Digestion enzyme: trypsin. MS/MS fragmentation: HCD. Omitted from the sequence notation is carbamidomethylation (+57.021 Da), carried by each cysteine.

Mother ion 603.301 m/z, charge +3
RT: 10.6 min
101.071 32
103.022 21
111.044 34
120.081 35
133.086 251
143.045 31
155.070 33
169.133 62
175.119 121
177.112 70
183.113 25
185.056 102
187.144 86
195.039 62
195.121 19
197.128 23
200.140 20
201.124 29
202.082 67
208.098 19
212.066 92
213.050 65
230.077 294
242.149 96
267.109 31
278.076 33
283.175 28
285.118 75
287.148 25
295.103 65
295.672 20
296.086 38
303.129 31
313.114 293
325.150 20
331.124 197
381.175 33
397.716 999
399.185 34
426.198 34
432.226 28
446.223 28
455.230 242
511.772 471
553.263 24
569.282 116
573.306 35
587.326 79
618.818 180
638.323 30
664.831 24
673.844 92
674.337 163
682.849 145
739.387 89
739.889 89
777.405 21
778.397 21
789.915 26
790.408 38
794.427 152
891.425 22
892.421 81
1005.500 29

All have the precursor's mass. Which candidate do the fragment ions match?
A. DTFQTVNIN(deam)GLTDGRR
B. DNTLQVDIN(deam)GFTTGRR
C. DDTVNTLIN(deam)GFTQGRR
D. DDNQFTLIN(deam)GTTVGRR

Option B.

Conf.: near certain
Assignments:
175.119: y1
295.672: y5++
794.427: y7
397.716: y7++
455.230: y8++
511.772: y9++
569.282: y10++
618.818: y11++
682.849: y12++
739.387: y13++
789.915: y14++
230.077: b2
331.124: b3
573.306: y5-NH3
777.405: y7-NH3
892.421: y8-NH3
446.223: y8-H2O++
1005.500: y9-NH3
673.844: y12-H2O++
674.337: y12-NH3++
212.066: b2-H2O
213.050: b2-NH3
313.114: b3-H2O
426.198: b4-H2O
202.082: a2
303.129: a3
242.149: int. LQ
101.071: immonium Q
120.081: immonium F
739.889: y13++ isotope